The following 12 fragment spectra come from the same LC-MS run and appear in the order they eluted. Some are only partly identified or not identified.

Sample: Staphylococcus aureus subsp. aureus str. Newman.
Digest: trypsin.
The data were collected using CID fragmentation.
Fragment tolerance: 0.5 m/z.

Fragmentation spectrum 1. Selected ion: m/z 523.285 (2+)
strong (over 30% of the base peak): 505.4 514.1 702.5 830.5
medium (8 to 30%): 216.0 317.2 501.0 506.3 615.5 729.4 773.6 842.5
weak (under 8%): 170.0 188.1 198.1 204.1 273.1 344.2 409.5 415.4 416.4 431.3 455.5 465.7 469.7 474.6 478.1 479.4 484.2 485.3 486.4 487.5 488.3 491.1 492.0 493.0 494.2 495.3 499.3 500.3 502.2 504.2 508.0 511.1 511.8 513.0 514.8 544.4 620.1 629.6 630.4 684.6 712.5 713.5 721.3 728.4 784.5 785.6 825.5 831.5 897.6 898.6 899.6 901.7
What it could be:
#1 [Carbamidomethyl]-SAGASAQVLGK (0.60)
#2 another sequence or form (0.40)
What each peak is:
204.1	y2
317.2	y3
416.4	y4
544.4	y5
615.5	y6
702.5	y7
773.6	y8
830.5	y9
216.0	b2
273.1	b3
344.2	b4
431.3	b5
630.4	b7
729.4	b8
842.5	b9
198.1	b2-H2O
484.2	b6-H2O
825.5	b9-NH3
188.1	a2
514.1	precursor-H2O(2+)
831.5	y9 13C

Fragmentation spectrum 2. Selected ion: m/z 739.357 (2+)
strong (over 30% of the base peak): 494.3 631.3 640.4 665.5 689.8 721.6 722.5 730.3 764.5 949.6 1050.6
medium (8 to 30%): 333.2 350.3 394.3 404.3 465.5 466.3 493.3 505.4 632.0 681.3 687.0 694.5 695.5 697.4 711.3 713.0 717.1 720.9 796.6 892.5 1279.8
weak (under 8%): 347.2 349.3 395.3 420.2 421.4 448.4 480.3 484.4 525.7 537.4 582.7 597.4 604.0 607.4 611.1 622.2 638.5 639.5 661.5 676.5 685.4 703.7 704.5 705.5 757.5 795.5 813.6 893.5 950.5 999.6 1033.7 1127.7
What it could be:
#1 VVN[Deamidated]NTGQVC[Carbamidomethyl]TAGTR (0.60)
#2 VVNN[Deamidated]TGQVC[Carbamidomethyl]TAGTR (0.40)
Taxon: Staphylococcus aureus
What each peak is (top candidate):
333.2	y3
404.3	y4
505.4	y5
665.5	y6
764.5	y7
892.5	y8
949.6	y9
1050.6	y10
1279.8	y12
640.4	y12(2+)
689.8	y13(2+)
813.6	b8
466.3	y9-H2O(2+)
1033.7	y10-NH3
697.4	b7-NH3
795.5	b8-H2O
1127.7	b11-H2O
730.3	precursor-H2O(2+)
893.5	y8 13C
950.5	y9 13C

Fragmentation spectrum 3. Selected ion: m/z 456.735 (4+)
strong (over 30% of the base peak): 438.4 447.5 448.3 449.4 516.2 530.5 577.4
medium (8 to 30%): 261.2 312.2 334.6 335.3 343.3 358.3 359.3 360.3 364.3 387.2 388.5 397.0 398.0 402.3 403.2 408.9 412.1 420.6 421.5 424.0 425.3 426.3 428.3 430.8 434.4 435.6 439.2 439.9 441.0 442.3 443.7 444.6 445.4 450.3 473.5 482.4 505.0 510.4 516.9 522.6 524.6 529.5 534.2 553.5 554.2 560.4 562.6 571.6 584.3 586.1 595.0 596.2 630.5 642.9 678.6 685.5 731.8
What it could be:
#1 K[Label:13C(6)15N(2)]NPGEVC[Carbamidomethyl]PAK[Label:13C(6)15N(2)]WEEGAK[Label:13C(6)15N(2)] (0.95)
Matched intensity: 10%
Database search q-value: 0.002
Taxon: Staphylococcus aureus
What each peak is:
412.1	y4
516.2	y9(2+)
534.2	b5

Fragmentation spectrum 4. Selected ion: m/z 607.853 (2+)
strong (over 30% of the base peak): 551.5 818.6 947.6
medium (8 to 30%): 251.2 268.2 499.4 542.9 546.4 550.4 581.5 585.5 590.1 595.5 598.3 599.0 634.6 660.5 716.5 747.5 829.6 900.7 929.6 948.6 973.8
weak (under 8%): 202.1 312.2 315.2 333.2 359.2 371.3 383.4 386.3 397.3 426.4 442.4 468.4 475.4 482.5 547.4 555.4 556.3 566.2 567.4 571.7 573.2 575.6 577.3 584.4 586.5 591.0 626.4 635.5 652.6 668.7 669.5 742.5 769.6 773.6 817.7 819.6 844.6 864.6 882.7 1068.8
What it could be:
#1 [Delta:H(2)C(2)]-IKEAISTIGEK (0.30)
#2 another sequence or form (0.70)
What each peak is:
333.2	y3
634.6	y6
747.5	y7
818.6	y8
947.6	y9
397.3	b3
468.4	b4
581.5	b5
668.7	b6
769.6	b7
882.7	b8
1068.8	b10
315.2	y3-H2O
929.6	y9-H2O
251.2	b2-NH3
864.6	b8-H2O
599.0	precursor-H2O(2+)
635.5	y6 13C
819.6	y8 13C
948.6	y9 13C

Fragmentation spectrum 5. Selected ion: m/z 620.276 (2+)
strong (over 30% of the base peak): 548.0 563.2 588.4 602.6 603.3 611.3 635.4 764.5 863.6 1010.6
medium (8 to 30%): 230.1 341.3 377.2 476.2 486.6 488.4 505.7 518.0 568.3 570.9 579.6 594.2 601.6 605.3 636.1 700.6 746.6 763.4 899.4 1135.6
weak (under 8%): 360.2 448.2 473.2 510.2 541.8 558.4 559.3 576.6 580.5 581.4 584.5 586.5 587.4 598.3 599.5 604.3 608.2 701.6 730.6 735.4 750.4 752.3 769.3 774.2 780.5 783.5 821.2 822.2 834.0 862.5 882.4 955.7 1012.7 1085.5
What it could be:
#1 NDM[Oxidation]VEFFGEK[Label:13C(6)15N(2)] (0.99)
Matched intensity: 51%
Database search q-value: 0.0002
Taxon: Staphylococcus aureus
What each peak is:
341.3	y3
488.4	y4
635.4	y5
764.5	y6
863.6	y7
1010.6	y8
505.7	y8(2+)
563.2	y9(2+)
230.1	b2
377.2	b3
476.2	b4
605.3	b5
752.3	b6
899.4	b7
1085.5	b9
360.2	b3-NH3
587.4	b5-H2O
735.4	b6-NH3
882.4	b7-NH3
448.2	a4
611.3	precursor-H2O(2+)

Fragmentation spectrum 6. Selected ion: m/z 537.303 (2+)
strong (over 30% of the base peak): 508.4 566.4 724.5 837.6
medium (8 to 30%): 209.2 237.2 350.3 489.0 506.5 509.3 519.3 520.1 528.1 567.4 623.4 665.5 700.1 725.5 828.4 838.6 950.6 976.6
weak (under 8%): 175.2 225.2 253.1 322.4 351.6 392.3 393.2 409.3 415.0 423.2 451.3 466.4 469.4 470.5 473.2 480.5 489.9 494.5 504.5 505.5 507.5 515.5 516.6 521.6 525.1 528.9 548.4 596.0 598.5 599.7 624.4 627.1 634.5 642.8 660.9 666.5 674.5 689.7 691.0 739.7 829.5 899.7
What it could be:
#1 [Delta:H(2)C(2)]-PIITDVYAR (0.85)
#2 another sequence or form (0.15)
Matched intensity: 70%
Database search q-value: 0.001
Taxon: Staphylococcus aureus
What each peak is:
175.2	y1
409.3	y3
508.4	y4
623.4	y5
724.5	y6
837.6	y7
950.6	y8
237.2	b2
350.3	b3
451.3	b4
566.4	b5
665.5	b6
828.4	b7
899.7	b8
392.3	y3-NH3
548.4	b5-H2O
209.2	a2
322.4	a3
509.3	y4 13C
567.4	b5 13C
624.4	y5 13C
666.5	b6 13C
725.5	y6 13C
829.5	b7 13C
838.6	y7 13C

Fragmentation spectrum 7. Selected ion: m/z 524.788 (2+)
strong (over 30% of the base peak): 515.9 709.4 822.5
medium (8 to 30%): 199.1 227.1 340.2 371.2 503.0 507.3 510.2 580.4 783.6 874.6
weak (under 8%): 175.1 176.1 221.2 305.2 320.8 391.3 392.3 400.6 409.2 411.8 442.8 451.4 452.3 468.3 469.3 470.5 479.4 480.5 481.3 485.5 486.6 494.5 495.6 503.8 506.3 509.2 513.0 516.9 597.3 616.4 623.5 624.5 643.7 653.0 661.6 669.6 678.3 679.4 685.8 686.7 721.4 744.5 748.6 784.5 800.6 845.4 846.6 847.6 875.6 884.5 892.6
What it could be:
#1 [Delta:H(2)C(2)]-SLIEQFTGK (0.70)
#2 another sequence or form (0.30)
What each peak is:
305.2	y3
452.3	y4
580.4	y5
709.4	y6
822.5	y7
227.1	b2
340.2	b3
469.3	b4
597.3	b5
744.5	b6
845.4	b7
884.5	b8-H2O
199.1	a2
515.9	precursor-H2O(2+)

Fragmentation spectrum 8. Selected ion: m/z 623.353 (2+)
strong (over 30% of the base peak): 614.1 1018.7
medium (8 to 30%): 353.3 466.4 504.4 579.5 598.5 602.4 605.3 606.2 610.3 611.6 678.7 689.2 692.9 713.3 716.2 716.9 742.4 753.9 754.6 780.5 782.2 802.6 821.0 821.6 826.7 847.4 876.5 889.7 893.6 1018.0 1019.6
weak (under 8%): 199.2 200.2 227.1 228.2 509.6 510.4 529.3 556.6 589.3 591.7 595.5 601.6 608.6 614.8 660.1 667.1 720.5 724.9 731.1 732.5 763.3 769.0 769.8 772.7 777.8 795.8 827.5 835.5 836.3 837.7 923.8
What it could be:
#1 NIEFYLIPTK[Label:13C(6)15N(2)] (0.99)
Matched intensity: 41%
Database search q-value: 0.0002
Taxon: Staphylococcus aureus
What each peak is:
353.3	y3
466.4	y4
579.5	y5
742.4	y6
889.7	y7
1018.7	y8
228.2	b2
504.4	b4
780.5	b6
893.6	b7
876.5	b7-NH3
614.1	precursor-H2O(2+)
1019.6	y8 13C

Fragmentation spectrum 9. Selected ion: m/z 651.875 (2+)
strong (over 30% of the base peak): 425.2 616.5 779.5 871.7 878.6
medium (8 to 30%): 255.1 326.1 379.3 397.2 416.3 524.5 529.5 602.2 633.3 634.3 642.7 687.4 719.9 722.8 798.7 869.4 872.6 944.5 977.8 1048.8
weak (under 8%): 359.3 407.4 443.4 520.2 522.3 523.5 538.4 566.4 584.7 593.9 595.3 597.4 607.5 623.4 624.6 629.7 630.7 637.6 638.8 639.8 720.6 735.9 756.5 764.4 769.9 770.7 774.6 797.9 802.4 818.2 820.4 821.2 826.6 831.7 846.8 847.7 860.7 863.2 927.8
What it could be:
#1 [Delta:H(2)C(2)]-LDAVVYSLGLAR (0.85)
#2 another sequence or form (0.15)
Matched intensity: 60%
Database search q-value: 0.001
Taxon: Staphylococcus aureus
What each peak is:
359.3	y3
416.3	y4
529.5	y5
616.5	y6
779.5	y7
878.6	y8
977.8	y9
1048.8	y10
255.1	b2
326.1	b3
425.2	b4
524.5	b5
687.4	b6
774.6	b7
944.5	b9
860.7	y8-H2O
407.4	b4-H2O
756.5	b7-H2O
397.2	a4
642.7	precursor-H2O(2+)

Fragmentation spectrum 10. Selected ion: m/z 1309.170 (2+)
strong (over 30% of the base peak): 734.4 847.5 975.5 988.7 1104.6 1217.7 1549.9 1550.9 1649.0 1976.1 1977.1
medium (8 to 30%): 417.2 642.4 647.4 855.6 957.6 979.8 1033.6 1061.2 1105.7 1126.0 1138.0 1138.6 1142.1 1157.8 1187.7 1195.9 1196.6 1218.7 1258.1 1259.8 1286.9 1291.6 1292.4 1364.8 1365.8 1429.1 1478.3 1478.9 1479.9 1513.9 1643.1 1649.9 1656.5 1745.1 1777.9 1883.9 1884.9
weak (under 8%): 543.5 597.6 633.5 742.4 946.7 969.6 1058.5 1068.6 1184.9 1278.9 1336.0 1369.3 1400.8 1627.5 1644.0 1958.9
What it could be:
#1 VKN[Deamidated]GLEPTEVANFLEQLSTEIER (0.90)
Matched intensity: 73%
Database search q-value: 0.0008
Taxon: Staphylococcus aureus
What each peak is:
417.2	y3
647.4	y5
734.4	y6
847.5	y7
975.5	y8
1104.6	y9
1217.7	y10
1364.8	y11
1478.9	y12
1549.9	y13
1649.0	y14
1777.9	y15
1976.1	y17
988.7	y17(2+)
1138.0	y20(2+)
1195.9	y21(2+)
1259.8	y22(2+)
642.4	b6
969.6	b9
1068.6	b10
1400.8	b13
1513.9	b14
1157.8	b21(2+)
957.6	y8-H2O
1958.9	y17-NH3
1105.7	y9 13C
1218.7	y10 13C
1365.8	y11 13C
1479.9	y12 13C
1550.9	y13 13C
1649.9	y14 13C
1977.1	y17 13C

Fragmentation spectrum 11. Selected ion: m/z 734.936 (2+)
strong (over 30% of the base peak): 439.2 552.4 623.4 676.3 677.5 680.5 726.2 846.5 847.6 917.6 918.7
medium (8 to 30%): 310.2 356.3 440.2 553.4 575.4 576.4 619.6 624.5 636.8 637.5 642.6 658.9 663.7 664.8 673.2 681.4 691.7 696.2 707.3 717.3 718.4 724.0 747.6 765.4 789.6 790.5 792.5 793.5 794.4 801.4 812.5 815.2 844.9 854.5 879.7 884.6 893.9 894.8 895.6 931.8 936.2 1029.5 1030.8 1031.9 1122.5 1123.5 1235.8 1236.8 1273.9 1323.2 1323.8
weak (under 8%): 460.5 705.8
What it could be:
#1 [Delta:H(2)C(2)]-AVLELAGITDILSK (0.90)
Matched intensity: 54%
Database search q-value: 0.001
Taxon: Staphylococcus aureus
What each peak is:
460.5	y4
575.4	y5
676.3	y6
789.6	y7
846.5	y8
917.6	y9
1030.8	y10
310.2	b3
439.2	b4
552.4	b5
623.4	b6
680.5	b7
793.5	b8
1122.5	b11
1235.8	b12
726.2	precursor-H2O(2+)
440.2	b4 13C
553.4	b5 13C
576.4	y5 13C
624.5	b6 13C
677.5	y6 13C
681.4	b7 13C
1236.8	b12 13C

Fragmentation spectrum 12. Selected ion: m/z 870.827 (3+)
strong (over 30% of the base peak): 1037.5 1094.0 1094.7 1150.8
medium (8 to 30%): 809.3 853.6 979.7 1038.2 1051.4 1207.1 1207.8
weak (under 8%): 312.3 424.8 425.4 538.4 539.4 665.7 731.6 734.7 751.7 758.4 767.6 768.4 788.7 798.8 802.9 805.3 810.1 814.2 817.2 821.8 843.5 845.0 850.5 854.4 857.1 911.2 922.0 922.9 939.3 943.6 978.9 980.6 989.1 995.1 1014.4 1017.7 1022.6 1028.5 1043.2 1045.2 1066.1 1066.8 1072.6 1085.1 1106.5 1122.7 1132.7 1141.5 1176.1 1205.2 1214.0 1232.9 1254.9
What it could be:
#1 [Delta:H(2)C(2)]-TAIIIDDIIDTAGTITLAAQALKDK (0.35)
#2 another sequence or form (0.65)
What each peak is:
751.7	y15(2+)
809.3	y16(2+)
979.7	y19(2+)
1037.5	y20(2+)
1094.0	y21(2+)
1207.1	y23(2+)
312.3	b3
425.4	b4
538.4	b5
768.4	b7
1232.9	b24(2+)
853.6	a8